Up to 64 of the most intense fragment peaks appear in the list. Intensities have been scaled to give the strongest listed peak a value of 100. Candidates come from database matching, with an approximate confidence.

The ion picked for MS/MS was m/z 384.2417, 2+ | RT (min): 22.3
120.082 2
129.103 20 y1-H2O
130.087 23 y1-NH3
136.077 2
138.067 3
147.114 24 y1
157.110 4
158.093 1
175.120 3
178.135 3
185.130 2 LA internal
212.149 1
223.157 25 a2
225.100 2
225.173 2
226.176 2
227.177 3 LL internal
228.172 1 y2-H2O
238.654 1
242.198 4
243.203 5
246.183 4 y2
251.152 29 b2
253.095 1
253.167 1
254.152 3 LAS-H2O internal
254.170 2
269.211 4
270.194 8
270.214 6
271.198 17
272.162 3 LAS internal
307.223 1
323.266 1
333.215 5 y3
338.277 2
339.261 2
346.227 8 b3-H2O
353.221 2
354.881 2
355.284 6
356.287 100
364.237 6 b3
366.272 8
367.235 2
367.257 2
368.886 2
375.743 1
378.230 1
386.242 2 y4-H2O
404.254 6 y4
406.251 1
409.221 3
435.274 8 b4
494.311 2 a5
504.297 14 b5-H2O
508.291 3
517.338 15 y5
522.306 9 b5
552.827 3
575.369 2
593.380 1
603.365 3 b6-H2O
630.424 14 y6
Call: HLLASVK (prob. 0.99)
Modifications: none | Molecular formula: C35H62N10O9 | Monoisotopic mass: 766.4701 Da | Precursor mass error: -1.7 ppm | Share of listed intensity explained: 51% | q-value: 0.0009 | Protein match: 116 kDa U5 small nuclear ribonucleoprotein component (LOC113494621, A0A7E5VKK1)

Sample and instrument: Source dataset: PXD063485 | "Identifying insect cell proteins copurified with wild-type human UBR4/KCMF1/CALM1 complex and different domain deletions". Organism: Trichoplusia ni. The sample: strain: High Five cells; material: purified recombinant human UBR4/KCMF1/CALM1 complex with copurified insect proteins; extract: HisTrap affinity and size-exclusion purification. The digesting enzyme was trypsin. Acquisition: HCD on Orbitrap Exploris 480.